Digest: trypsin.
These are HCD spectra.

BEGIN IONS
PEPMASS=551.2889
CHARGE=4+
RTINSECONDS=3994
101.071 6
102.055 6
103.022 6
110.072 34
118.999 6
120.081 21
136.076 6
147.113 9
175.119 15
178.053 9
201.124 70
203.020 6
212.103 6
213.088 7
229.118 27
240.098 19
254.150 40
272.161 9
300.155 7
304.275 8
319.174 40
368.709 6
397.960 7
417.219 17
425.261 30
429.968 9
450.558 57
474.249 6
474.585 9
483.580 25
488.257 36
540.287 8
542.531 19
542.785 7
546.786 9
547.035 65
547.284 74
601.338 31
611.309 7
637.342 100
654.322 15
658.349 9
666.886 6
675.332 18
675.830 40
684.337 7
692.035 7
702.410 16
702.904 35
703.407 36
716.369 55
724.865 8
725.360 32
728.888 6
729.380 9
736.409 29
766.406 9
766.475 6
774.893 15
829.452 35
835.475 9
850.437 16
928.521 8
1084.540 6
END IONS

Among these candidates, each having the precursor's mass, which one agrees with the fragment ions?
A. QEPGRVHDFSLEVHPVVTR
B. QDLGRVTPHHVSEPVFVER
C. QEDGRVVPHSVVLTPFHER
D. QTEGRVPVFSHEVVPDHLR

Answer: D (QTEGRVPVFSHEVVPDHLR). Matched b and y ions by option: 2 for A, 2 for B, 3 for C and 12 for D.

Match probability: 0.99
Annotated peaks:
- a1, 101.071
- Imm-E, 102.055
- Imm-H, 110.072
- Imm-F, 120.081
- y1, 175.119
- EV-CO internal, 201.124
- b2-H2O, 212.103
- b2-NH3, 213.088
- EV internal, 229.118
- y5++, 319.174
- y6++, 368.709
- y3, 425.261
- y8-NH3++, 474.249
- y4, 540.287
- p-H2O++++, 546.786
- p-NH3++++, 547.035
- p-NH3++++ 13C, 547.284
- b11-NH3++, 611.309
- y5, 637.342
- b6-NH3, 654.322
- y17+++, 658.349
- b12-H2O++, 675.332
- b12-NH3++, 675.830
- b12++, 684.337
- y18+++, 692.035
- b13-H2O++, 724.865
- b13-NH3++, 725.360
- y6, 736.409
- y13++, 766.406
- b14-NH3++, 774.893
- y7, 835.475
- b8-NH3, 850.437
- b10-NH3, 1084.540